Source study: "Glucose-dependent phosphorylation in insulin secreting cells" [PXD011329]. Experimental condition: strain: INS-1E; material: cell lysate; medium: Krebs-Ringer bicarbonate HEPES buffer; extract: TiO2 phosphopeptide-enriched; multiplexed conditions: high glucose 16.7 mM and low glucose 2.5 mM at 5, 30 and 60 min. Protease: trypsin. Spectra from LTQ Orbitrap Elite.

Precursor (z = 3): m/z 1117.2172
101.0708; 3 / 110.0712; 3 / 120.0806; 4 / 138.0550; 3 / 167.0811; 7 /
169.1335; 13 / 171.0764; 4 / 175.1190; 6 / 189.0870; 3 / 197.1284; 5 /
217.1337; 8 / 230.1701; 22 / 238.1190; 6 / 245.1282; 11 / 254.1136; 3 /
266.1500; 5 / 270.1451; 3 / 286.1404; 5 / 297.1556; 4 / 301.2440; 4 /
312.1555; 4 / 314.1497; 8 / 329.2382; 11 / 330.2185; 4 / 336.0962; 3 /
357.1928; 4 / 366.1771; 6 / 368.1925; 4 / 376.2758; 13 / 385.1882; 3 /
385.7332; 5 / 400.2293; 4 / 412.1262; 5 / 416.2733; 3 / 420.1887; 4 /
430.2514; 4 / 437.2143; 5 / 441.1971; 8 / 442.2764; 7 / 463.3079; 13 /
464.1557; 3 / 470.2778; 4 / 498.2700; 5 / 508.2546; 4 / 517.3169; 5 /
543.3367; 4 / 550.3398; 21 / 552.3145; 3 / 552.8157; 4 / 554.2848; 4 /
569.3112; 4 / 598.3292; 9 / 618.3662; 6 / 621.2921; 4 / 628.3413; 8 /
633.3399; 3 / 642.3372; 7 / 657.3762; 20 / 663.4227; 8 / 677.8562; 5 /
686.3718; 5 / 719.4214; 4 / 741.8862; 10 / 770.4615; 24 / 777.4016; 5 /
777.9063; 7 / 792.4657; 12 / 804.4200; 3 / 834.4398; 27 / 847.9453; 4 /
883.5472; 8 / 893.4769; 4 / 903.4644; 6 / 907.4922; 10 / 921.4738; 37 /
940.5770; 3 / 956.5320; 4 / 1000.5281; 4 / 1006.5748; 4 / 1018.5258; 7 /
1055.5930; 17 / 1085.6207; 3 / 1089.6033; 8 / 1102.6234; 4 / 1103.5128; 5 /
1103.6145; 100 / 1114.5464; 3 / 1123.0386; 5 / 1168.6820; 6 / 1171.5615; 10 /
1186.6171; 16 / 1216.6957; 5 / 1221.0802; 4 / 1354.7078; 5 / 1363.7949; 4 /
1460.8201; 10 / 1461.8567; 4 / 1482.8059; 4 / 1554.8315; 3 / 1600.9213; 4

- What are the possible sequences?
  (+229.16)-VSTTTDSPVS(+79.97)PAQAAS(+79.97)PFIPVDELSSK(+229.16)
Assignment confidence: secure, 99%
Alternatives: n/a

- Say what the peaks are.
  y1 = 376.28, y2 = 463.31, y3 = 550.34, y4 = 663.42, y5 = 792.47, y6 = 907.49, y8 = 1103.61, y8^2 = 552.31, y9 = 1216.70, y11 = 1460.82, b1 = 329.24, b2 = 416.27, b3 = 517.32, b4 = 618.37, b6 = 834.44, b7 = 921.47, b8 = 1018.53, b7-18 = 903.46, b10-98 = 1186.62, b12-98 = 1354.71, a1 = 301.24, a7 = 893.48, int. PV-28 = 169.13, int. ST-18 = 171.08, int. ST = 189.09, int. PV = 197.13, int. PF-28 = 217.13, int. PF = 245.13, int. PAQ = 297.16, int. PVD = 312.16, int. S(+79.97)PA = 336.10, int. PAQA = 368.19, int. S(+79.97)PF = 412.13, int. PVDE = 441.20, int. S(+79.97)PAQ = 464.16, int. PVDEL = 554.28, immonium Q = 101.07, immonium F = 120.08, intact tag = 230.17, y8^2 M+1 = 552.82

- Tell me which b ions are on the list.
  b1, b2, b3, b4, b6, b7 and b8.

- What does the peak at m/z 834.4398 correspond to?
  m/z 834.4398 is b6: the first 6 residues (VSTTTD), charge 1+.

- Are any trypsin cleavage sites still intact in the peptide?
  No missed cleavages.